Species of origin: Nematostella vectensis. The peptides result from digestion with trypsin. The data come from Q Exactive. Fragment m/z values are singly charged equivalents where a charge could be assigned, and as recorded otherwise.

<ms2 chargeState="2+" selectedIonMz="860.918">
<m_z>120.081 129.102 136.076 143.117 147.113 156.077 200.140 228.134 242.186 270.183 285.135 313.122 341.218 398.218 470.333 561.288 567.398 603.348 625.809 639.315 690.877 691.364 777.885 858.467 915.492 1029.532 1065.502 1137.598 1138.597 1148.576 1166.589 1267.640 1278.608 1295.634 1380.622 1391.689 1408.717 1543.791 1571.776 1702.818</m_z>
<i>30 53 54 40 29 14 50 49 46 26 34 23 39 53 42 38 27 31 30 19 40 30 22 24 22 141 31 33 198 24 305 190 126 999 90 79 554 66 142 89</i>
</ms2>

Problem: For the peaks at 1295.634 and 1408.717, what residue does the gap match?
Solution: Gap: 113.083 | Match: leucine or isoleucine (L/I) | Residue mass: 113.084

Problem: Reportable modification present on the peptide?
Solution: The answer is yes: carbamidomethylation on C6.

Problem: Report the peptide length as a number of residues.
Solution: Residues: 14.

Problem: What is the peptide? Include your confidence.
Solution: RILALC(cam)MGNHELYM, probability 99%

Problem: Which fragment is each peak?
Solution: y2 (313.122), b5 (567.398), b7 (858.467), b8 (915.492), b9 (1029.532), b10 (1166.589), b11 (1295.634), b12 (1408.717), b13 (1571.776), b10-H2O (1148.576), b11-NH3 (1278.608), b11-H2O²⁺ (639.315), b12-NH3 (1391.689), b13-NH3²⁺ (777.885), a10 (1138.597), a11 (1267.640), a13 (1543.791), Imm-Y (136.076)

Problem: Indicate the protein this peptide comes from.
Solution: FERM domain-containing protein (NEMVEDRAFT_v1g247943, A7SXF9), residues 281 to 294.